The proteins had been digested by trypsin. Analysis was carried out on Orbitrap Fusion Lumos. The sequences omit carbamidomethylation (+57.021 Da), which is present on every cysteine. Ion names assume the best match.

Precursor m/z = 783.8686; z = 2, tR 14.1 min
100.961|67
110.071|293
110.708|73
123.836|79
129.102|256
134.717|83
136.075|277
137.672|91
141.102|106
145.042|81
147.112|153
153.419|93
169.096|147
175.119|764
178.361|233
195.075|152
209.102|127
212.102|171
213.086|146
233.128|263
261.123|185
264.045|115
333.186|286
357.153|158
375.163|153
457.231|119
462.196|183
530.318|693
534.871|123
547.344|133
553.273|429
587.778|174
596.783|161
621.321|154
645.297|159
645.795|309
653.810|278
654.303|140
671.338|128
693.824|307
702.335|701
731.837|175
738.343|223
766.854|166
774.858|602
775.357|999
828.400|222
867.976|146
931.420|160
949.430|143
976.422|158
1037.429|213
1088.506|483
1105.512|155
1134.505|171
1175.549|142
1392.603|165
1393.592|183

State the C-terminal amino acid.
Arginine, symbol R.

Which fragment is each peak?
m/z 175.12: y1
m/z 530.32: y4
m/z 553.27: y9^2+
m/z 596.78: y10^2+
m/z 653.81: y11^2+
m/z 702.34: y12^2+
m/z 261.12: b2
m/z 375.16: b3
m/z 462.20: b4
m/z 1037.43: b9
m/z 1392.60: b12
m/z 828.40: y7-NH3
m/z 1088.51: y9-NH3
m/z 1175.55: y10-NH3
m/z 587.78: y10-H2O^2+
m/z 645.30: y11-NH3^2+
m/z 693.82: y12-NH3^2+
m/z 357.15: b3-H2O
m/z 233.13: a2
m/z 774.86: prec-H2O^2+
m/z 775.36: prec-NH3^2+
m/z 212.10: int PN
m/z 136.08: Imm-Y

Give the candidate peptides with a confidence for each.
YPNSPYAEDAQRR
How sure: 99%

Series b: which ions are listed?
b2, b3, b4, b9 and b12.

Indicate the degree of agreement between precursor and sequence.
+0.2 ppm, based on a calculated m/z of 783.8684.